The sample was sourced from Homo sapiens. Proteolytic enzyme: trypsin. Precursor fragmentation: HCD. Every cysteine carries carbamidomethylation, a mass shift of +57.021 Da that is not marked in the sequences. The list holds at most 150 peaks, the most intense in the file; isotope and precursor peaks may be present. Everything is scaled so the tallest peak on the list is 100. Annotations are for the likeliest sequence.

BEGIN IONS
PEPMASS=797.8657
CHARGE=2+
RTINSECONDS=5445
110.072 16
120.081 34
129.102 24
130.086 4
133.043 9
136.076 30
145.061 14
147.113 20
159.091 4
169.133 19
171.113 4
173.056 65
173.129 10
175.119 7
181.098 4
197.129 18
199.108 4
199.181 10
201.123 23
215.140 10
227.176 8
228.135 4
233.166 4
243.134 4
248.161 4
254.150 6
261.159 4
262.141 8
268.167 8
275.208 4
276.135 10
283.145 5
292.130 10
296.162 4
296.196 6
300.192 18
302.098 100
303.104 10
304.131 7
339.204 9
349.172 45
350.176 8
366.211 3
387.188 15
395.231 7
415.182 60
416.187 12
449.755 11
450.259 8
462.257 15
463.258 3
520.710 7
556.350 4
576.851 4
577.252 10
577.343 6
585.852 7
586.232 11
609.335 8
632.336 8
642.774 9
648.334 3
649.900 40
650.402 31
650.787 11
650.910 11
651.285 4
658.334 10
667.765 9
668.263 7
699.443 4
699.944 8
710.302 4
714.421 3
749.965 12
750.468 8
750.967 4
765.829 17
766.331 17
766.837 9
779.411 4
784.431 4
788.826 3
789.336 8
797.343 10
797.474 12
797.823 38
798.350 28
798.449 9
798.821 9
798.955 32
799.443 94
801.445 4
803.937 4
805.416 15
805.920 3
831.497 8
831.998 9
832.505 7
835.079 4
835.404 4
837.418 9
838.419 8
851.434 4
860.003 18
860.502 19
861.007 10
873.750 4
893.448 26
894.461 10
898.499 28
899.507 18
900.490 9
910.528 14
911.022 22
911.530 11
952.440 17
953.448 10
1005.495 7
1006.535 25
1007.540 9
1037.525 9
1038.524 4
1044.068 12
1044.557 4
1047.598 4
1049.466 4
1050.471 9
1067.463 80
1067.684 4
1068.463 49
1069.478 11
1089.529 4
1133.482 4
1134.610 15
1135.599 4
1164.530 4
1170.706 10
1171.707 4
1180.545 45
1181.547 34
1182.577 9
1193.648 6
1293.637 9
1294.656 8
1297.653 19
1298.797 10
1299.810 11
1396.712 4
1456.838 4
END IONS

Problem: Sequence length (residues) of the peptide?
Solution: 13 residues.

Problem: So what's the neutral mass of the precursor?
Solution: The calculation (m/z − 1.00728) × 2 returns 1593.717 Da.

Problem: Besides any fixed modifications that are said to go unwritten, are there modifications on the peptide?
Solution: Yes, namely carbamylation on the N-terminus.

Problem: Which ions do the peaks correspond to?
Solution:
147.11 y1 +K
262.14 y2 +D
349.17 y3 +S
462.26 y4 +I
837.42 y7 +NNF
952.44 y8 +D
1067.46 y9 +D
1180.55 y10 +L
1293.64 y11 +L
173.06 b1 +[Carbamyl]-E
302.10 b2 +E
415.18 b3 +L
1133.48 b9
129.10 y1-H2O
130.09 y1-NH3
1049.47 y9-H2O
145.06 a1
387.19 a3
120.08 Imm-F
303.10 b2 M+1
350.18 y3 M+1
416.19 b3 M+1
463.26 y4 M+1
838.42 y7 M+1
953.45 y8 M+1
1068.46 y9 M+1
1181.55 y10 M+1

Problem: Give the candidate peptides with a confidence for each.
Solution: [Carbamyl]-EELLDDNNFISDK
Confidence: 0.99

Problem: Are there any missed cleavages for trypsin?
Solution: Count: 0.